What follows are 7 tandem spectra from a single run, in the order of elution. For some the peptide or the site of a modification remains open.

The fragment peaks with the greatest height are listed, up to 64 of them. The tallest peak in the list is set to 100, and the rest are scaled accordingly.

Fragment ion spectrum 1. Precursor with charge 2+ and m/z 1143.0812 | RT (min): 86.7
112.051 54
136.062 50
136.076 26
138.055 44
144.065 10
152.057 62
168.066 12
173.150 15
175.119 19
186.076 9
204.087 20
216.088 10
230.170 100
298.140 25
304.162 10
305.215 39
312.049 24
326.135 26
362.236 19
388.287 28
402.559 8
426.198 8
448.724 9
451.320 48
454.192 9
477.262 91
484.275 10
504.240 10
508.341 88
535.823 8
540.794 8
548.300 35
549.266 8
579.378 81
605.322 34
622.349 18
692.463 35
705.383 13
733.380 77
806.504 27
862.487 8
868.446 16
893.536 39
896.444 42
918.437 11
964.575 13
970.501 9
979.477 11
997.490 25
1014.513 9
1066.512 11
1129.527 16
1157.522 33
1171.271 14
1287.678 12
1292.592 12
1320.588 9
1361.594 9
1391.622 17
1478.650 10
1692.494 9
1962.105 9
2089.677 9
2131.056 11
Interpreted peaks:
| m/z | ion |
|---|---|
| 451.32 | y1 +K(tmtpro) |
| 508.34 | y2 +G |
| 579.38 | y3 +A |
| 692.46 | y4 +I |
| 806.50 | y5 +N |
| 893.54 | y6 +S |
| 964.58 | y7 +A |
| 1287.68 | y9 +C(cam)Y |
| 362.24 | b1 +(tmtpro)-G |
| 477.26 | b2 +D |
| 548.30 | b3 +A |
| 605.32 | b4 +G |
| 733.38 | b5 +Q |
| 896.44 | b6 +Y |
| 997.49 | b7 +T |
| 1157.52 | b8 +C(cam) |
| 1320.59 | b9 +Y |
| 1391.62 | b10 +A |
| 1478.65 | b11 +S |
| 979.48 | b7-H2O |
| 705.38 | a5 |
| 868.45 | a6 |
| 1129.53 | a8 |
| 1292.59 | a9 |
| 136.08 | immonium Y |
| 305.22 | cleaved tag |
Top candidate: (tmtpro)-GDAGQYTC(cam)YASNIAGK(tmtpro) at M+1 99%
Elemental formula: C86[13C]14H156N22[15N]4O32S
Calculated mass: 2283.1451 Da
From protein: Titin (TTN, Q8WZ42)

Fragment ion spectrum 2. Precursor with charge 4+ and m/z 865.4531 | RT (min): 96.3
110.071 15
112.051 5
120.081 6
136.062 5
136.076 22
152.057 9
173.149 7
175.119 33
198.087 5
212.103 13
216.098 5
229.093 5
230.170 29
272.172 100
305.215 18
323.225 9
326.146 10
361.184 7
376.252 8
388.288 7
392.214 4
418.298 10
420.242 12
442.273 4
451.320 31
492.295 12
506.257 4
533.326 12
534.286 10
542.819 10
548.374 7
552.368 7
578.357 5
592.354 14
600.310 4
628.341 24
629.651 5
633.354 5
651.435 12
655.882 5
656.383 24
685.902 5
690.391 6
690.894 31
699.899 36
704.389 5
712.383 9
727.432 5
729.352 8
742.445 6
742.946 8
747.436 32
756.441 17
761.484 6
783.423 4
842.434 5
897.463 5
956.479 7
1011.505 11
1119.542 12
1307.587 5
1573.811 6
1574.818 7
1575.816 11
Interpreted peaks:
| m/z | ion |
|---|---|
| 175.12 | y1 +R |
| 272.17 | y2 +P |
| 600.31 | y5 +VND |
| 729.35 | y6 +E |
| 842.43 | y7 +L |
| 956.48 | y8 +N |
| 1119.54 | y9 +Y |
| 492.30 | b3^2 +(tmtpro)-K(tmtpro)MD |
| 542.82 | b4^2 +T |
| 592.35 | b5^2 +V |
| 656.38 | b6^2 +Q |
| 699.90 | b7^2 +S |
| 756.44 | b8^2 +I |
| 690.89 | b7-H2O^2 |
| 747.44 | b8-H2O^2 |
| 198.09 | internal QS-H2O |
| 212.10 | internal PN |
| 216.10 | internal QS |
| 229.09 | internal NN |
| 326.15 | internal PNN |
| 136.08 | immonium Y |
| 305.22 | cleaved tag |
Top candidate: (tmtpro)-K(tmtpro)MDTVQSIPNNSTNSLYNLEVNDPR at M+1 98%
Elemental formula: C135[13C]14H243N37[15N]4O50S
Calculated mass: 3456.7804 Da
From protein: Serine/threonine-protein phosphatase 2A regulatory subunit B'' subunit alpha (PPP2R3A, Q06190)

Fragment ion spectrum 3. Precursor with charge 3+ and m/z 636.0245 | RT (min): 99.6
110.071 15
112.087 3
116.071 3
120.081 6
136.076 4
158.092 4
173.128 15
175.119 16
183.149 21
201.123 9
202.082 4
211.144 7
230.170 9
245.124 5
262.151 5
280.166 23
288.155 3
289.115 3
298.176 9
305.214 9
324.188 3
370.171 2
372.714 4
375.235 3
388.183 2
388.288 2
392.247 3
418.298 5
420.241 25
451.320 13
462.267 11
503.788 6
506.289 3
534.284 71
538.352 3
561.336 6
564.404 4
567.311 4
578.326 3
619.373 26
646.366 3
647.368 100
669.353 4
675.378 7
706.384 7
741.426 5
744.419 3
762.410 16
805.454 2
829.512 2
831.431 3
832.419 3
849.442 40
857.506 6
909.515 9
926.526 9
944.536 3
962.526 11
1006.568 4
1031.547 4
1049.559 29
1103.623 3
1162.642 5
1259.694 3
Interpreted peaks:
| m/z | ion |
|---|---|
| 175.12 | y1 +R |
| 262.15 | y2 +S |
| 375.24 | y3 +I |
| 462.27 | y4 +S |
| 561.34 | y5 +V |
| 675.38 | y6 +N |
| 762.41 | y7 +S |
| 849.44 | y8 +S |
| 962.53 | y9 +I |
| 1049.56 | y10 +S |
| 1162.64 | y11 +I |
| 1259.69 | y12 +P |
| 420.24 | b1 +(tmtpro)-N(deam) |
| 534.28 | b2 +N |
| 647.37 | b3 +L |
| 744.42 | b4 +P |
| 857.51 | b5 +I |
| 944.54 | b6 +S |
| 158.09 | y1-NH3 |
| 245.12 | y2-NH3 |
| 831.43 | y8-H2O |
| 832.42 | y8-NH3 |
| 1031.55 | y10-H2O |
| 926.53 | b6-H2O |
| 392.25 | a1 |
| 506.29 | a2 |
| 619.37 | a3 |
| 829.51 | a5 |
| 173.13 | internal IS-CO |
| 183.15 | internal LP-CO |
| 201.12 | internal IS |
| 202.08 | internal SN |
| 211.14 | internal LP |
| 280.17 | internal PIS-H2O |
| 288.16 | internal SIS |
| 289.12 | internal SSN |
| 298.18 | internal PIS |
| 388.18 | internal SSNV |
| 112.09 | immonium R-NH3 |
| 305.21 | cleaved tag |
Top candidate: (tmtpro)-N(deam)NLPISISSNVSISR 95%
Elemental formula: C75[13C]7H141N21[15N]2O28
Calculated mass: 1905.0492 Da
From protein: Titin (TTN, Q8WZ42)

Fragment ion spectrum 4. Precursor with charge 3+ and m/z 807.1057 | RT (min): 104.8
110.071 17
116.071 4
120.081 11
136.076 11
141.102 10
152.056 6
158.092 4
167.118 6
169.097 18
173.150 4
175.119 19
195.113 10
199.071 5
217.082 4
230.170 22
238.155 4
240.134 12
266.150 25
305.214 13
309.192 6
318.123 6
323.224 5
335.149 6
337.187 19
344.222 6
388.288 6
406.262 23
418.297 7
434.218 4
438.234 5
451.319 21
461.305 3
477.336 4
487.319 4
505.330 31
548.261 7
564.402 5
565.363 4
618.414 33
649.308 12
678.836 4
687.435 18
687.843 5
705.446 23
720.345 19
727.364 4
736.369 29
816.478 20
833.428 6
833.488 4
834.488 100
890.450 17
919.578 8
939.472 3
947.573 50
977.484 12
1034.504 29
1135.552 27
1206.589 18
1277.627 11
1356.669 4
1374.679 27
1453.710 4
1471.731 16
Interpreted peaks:
| m/z | ion |
|---|---|
| 175.12 | y1 +R |
| 335.15 | y2 +C(cam) |
| 434.22 | y3 +V |
| 548.26 | y4 +N |
| 649.31 | y5 +T |
| 720.35 | y6 +A |
| 833.43 | y7 +L |
| 890.45 | y8 +G |
| 977.48 | y9 +S |
| 1034.50 | y10 +G |
| 1135.55 | y11 +T |
| 1206.59 | y12 +A |
| 1277.63 | y13 +A |
| 1374.68 | y14 +P |
| 687.84 | y14^2 |
| 1471.73 | y15 +P |
| 736.37 | y15^2 |
| 406.26 | b1 +(tmtpro)-T |
| 505.33 | b2 +V |
| 618.41 | b3 +L |
| 705.45 | b4 +S |
| 834.49 | b5 +E |
| 947.57 | b6 +L |
| 158.09 | y1-NH3 |
| 318.12 | y2-NH3 |
| 1356.67 | y14-H2O |
| 678.84 | y14-H2O^2 |
| 1453.71 | y15-H2O |
| 727.36 | y15-H2O^2 |
| 487.32 | b2-H2O |
| 687.44 | b4-H2O |
| 816.48 | b5-H2O |
| 477.34 | a2 |
| 919.58 | a6 |
| 141.10 | internal PA-CO |
| 167.12 | internal PP-CO |
| 169.10 | internal PA |
| 195.11 | internal PP |
| 199.07 | internal SE-H2O |
| 217.08 | internal SE |
| 240.13 | internal PAA |
| 266.15 | internal PPA |
| 337.19 | internal PPAA |
| 438.23 | internal PPAAT |
| 305.21 | cleaved tag |
Top candidate: (tmtpro)-TVLSELPPAATGSGLATNVC(cam)R at M+1 99%
Elemental formula: C97[13C]7H177N27[15N]2O34S
Calculated mass: 2417.2909 Da
From protein: Cullin-associated NEDD8-dissociated protein 2 (CAND2, O75155)

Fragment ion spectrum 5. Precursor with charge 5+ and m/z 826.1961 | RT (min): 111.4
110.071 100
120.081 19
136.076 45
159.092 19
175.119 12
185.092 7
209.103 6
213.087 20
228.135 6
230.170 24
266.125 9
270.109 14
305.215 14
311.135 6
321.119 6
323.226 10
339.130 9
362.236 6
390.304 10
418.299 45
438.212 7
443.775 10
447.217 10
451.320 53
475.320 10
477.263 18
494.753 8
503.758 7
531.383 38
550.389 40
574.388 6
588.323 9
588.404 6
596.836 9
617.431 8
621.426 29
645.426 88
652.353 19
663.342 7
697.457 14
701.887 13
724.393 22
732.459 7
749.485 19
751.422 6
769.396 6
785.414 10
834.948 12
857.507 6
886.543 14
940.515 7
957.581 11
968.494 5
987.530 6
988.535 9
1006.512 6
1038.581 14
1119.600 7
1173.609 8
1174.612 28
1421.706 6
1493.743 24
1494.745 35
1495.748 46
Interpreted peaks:
| m/z | ion |
|---|---|
| 451.32 | y1 +K(tmtpro) |
| 550.39 | y2 +V |
| 621.43 | y3 +A |
| 749.49 | y4 +Q |
| 886.54 | y5 +H |
| 443.78 | y5^2 |
| 957.58 | y6 +A |
| 968.49 | y15^2 |
| 418.30 | b1 +(tmtpro)-L |
| 531.38 | b2 +I |
| 645.43 | b3 +N |
| 857.51 | b5 +PD |
| 732.46 | y4-NH3 |
| 390.30 | a1 |
| 617.43 | a3 |
| 185.09 | internal PD-CO |
| 209.10 | internal AH |
| 213.09 | internal PD |
| 228.14 | internal IN |
| 266.13 | internal HQ |
| 270.11 | internal PDG |
| 110.07 | immonium H |
| 136.08 | immonium Y |
| 159.09 | immonium W |
| 305.22 | cleaved tag |
Top candidate: (tmtpro)-LINPDGSESGC(cam)GGWGHMMGDEGSAYWIAHQAVK(tmtpro) at M+1 90%
Elemental formula: C167[13C]14H271N45[15N]4O55S3
Calculated mass: 4124.9428 Da
From protein: N-acetyl-D-glucosamine kinase (NAGK, Q9UJ70)

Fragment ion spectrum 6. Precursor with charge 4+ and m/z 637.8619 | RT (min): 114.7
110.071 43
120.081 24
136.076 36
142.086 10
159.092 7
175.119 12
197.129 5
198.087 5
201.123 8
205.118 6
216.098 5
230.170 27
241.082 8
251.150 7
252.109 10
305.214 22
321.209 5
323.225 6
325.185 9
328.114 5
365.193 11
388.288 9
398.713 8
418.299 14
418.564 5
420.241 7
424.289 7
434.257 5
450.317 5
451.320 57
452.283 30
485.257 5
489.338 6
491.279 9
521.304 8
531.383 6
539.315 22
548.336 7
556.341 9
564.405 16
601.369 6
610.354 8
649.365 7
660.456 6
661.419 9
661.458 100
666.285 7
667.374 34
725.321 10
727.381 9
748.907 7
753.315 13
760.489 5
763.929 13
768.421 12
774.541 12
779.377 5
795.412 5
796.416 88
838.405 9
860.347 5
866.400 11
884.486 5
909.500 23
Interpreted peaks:
| m/z | ion |
|---|---|
| 451.32 | y1 +K(tmtpro) |
| 564.41 | y2 +L |
| 661.46 | y3 +P |
| 774.54 | y4 +L |
| 763.93 | y11^2 |
| 452.28 | b1 +(tmtpro)-F |
| 539.32 | b2 +S |
| 667.37 | b3 +Q |
| 796.42 | b4 +E |
| 909.50 | b5 +L |
| 521.30 | b2-H2O |
| 649.37 | b3-H2O |
| 424.29 | a1 |
| 768.42 | a4 |
| 198.09 | internal SQ-H2O |
| 201.12 | internal LS |
| 216.10 | internal SQ |
| 251.15 | internal HL |
| 252.11 | internal NH |
| 365.19 | internal LNH |
| 110.07 | immonium H |
| 120.08 | immonium F |
| 305.21 | cleaved tag |
Top candidate: (tmtpro)-FSQELLSN(deam)GELNHLPLK(tmtpro) 80%; or (tmtpro)-FSQELLSNGELN(deam)HLPLK(tmtpro) 15%
From protein: Nucleolar transcription factor 1 (UBTF, P17480)

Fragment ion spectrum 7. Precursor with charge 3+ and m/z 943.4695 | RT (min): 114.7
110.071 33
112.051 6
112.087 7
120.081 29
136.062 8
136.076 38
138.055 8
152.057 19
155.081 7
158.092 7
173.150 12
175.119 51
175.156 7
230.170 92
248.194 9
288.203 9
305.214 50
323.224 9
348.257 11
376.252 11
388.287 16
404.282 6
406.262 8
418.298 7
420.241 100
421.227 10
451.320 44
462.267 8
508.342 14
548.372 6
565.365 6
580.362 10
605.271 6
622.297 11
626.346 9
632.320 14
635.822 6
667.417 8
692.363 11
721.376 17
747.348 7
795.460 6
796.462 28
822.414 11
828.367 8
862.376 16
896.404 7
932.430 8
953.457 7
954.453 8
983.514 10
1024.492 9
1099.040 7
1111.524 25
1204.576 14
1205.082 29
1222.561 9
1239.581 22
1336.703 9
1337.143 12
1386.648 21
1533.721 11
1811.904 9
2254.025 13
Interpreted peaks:
| m/z | ion |
|---|---|
| 175.12 | y1 +R |
| 288.20 | y2 +L |
| 462.27 | y4 +SS |
| 622.30 | y5 +C(cam) |
| 822.41 | y7 +SI |
| 953.46 | y8 +M |
| 1024.49 | y9 +A |
| 1111.52 | y10 +S |
| 1239.58 | y11 +Q |
| 1386.65 | y12 +F |
| 1533.72 | y13 +F |
| 983.51 | y14^2 +K(tmtpro) |
| 1204.58 | y18^2 |
| 420.24 | b1 +(tmtpro)-D |
| 632.32 | b3 +PD |
| 747.35 | b4 +D |
| 862.38 | b5 +D |
| 721.38 | b7^2 +K(tmtpro)F |
| 158.09 | y1-NH3 |
| 605.27 | y5-NH3 |
| 1222.56 | y11-NH3 |
| 112.09 | immonium R-NH3 |
| 120.08 | immonium F |
| 305.21 | cleaved tag |
| 954.45 | y8 M+1 |
| 1205.08 | y18^2 M+1 |
Top candidate: (tmtpro)-DPDDDK(tmtpro)FFQSAMSIC(cam)SSLR at M+1 99%
Elemental formula: C109[13C]14H193N27[15N]4O40S2
Calculated mass: 2826.3814 Da
From protein: Small ribosomal subunit protein mS39 (PTCD3, Q96EY7)

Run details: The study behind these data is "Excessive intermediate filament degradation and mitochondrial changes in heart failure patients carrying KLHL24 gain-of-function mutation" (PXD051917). Species: Homo sapiens. The digestion used trypsin. MS/MS on Orbitrap Exploris 480, fragmentation by HCD.